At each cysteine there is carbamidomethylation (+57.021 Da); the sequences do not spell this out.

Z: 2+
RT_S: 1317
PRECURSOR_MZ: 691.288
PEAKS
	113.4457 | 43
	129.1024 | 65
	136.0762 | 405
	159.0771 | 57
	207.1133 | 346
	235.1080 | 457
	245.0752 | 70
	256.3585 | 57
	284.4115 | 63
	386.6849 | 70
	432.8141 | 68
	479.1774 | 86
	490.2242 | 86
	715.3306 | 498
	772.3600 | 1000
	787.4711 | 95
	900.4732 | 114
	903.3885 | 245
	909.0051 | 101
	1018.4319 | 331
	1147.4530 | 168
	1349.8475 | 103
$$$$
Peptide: YAEDMGPGAAERD
Certainty: 0.99
Modifications: none
Explained intensity: 83%
Bond coverage: 6 of 12
Taxon: Homo sapiens
Precursor neutral mass: 1380.561 Da
Order not shown by the fragments: Y1-A2, P7-A9, A10-D13
Identified fragments:
m/z 136.0762: immonium Y
m/z 207.1133: a2+
m/z 235.1080: b2+
m/z 245.0752: internal ED
m/z 386.6849: y8++
m/z 479.1774: b4+
m/z 490.2242: y4+
m/z 715.3306: y7+
m/z 772.3600: y8+
m/z 903.3885: y9+
m/z 1018.4319: y10+
m/z 1147.4530: y11+

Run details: In terms of species, the sample is from Homo sapiens. Dissociation method: HCD.